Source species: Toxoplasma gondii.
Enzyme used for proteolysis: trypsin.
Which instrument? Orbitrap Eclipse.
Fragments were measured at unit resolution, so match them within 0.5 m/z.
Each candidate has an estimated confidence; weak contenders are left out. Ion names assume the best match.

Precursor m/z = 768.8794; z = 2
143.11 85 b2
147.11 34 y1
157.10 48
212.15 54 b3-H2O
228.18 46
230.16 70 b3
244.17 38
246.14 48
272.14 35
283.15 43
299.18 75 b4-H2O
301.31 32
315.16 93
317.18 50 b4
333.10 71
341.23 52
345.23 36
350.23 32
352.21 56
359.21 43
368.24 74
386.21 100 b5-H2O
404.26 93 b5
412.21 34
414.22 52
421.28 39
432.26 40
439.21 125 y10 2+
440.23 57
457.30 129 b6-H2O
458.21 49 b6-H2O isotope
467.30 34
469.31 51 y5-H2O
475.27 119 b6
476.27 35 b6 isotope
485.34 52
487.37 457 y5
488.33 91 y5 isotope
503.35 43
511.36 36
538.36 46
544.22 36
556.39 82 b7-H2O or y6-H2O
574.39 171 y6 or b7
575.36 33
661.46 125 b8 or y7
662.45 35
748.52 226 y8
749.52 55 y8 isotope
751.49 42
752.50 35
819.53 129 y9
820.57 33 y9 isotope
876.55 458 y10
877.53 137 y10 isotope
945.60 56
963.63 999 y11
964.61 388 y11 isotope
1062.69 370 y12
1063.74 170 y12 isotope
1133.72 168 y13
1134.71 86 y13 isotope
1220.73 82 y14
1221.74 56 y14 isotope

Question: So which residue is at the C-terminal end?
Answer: K, that is, lysine.

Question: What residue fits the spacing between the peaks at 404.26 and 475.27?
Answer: Here the gap is 71.01, a match for alanine (A) with its residue mass of 71.04.

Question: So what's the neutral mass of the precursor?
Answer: The m/z less the proton mass (1.00728), all multiplied by 2, is 1535.744 Da.

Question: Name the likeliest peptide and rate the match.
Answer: AASSSAVSGASSSPGSVK
Reliability: 99%

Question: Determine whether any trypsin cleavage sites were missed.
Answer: The peptide contains none.

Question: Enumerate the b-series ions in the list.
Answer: b2, b3, b4, b5 and b6.

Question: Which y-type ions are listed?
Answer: y1, y5, y8, y9, y10, y11, y12, y13 and y14.